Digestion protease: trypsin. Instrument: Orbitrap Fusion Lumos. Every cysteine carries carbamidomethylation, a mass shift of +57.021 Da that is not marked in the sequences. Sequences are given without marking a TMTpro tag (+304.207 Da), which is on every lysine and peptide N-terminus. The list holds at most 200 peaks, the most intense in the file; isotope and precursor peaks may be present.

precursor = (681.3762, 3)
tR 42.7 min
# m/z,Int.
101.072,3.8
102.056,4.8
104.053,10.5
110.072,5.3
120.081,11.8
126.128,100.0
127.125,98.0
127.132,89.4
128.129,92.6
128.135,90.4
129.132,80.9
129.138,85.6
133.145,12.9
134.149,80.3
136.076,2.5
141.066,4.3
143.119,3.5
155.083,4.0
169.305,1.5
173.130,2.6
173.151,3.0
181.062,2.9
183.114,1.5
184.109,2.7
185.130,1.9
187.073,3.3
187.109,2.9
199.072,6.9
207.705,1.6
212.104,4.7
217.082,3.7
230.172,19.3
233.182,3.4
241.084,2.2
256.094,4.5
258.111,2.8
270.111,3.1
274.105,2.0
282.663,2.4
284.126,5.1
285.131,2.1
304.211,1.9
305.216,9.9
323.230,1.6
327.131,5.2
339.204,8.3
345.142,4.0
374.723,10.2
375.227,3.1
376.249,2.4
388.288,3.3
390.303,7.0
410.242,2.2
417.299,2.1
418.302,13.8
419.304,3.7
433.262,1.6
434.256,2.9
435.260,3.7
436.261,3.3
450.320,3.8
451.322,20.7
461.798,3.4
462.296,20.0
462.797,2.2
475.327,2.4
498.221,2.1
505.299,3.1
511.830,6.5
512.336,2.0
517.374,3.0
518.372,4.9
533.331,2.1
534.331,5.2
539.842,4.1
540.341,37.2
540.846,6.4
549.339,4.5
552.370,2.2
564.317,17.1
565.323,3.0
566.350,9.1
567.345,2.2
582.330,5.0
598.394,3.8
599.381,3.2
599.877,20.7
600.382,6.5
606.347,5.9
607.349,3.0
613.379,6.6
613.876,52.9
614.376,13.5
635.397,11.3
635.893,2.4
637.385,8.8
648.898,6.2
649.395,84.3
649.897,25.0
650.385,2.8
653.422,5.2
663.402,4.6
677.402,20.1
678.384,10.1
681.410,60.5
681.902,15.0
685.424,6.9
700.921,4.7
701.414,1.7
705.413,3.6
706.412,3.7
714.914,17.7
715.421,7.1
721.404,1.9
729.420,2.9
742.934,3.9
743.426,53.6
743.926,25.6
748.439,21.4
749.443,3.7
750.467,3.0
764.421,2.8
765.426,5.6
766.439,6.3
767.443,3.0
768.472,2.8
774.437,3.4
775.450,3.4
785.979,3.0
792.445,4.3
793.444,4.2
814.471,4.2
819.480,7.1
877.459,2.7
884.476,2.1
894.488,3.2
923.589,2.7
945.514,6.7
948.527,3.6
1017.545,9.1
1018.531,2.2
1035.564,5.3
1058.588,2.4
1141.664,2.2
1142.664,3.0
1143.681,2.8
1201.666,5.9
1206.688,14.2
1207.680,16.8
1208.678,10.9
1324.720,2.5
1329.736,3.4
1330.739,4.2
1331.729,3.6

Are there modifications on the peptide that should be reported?
No, none.

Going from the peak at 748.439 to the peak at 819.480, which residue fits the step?
The gap comes to 71.041. The residue that fits is alanine (A), residue mass 71.037.

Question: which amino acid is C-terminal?
Lysine, symbol K.

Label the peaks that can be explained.
Imm-Q 101.072
Imm-E 102.056
Imm-M 104.053
reporter 126.128
reporter 127.125
reporter 127.132
reporter 128.129
reporter 128.135
reporter 129.132
reporter 129.138
reporter 133.145
reporter 134.149
tag ion 305.216
y1 451.322
b2 564.317
b2 iso1 565.323
y2 566.350
y3 637.385
a3 649.395
b3 677.402
b4 748.439
b4 iso1 749.443
y4 766.439
y4 iso1 767.443
b5 819.480
y5-NH3 877.459
y5 894.488
b6 948.527
b7-H2O 1017.545
b7-NH3 1018.531
b7 1035.564

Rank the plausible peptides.
MQLAAESLQEADK
How sure: 0.99

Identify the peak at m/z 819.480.
You are looking at b5 at m/z 819.480, which corresponds to the first 5 residues (MQLAA), charge 1+.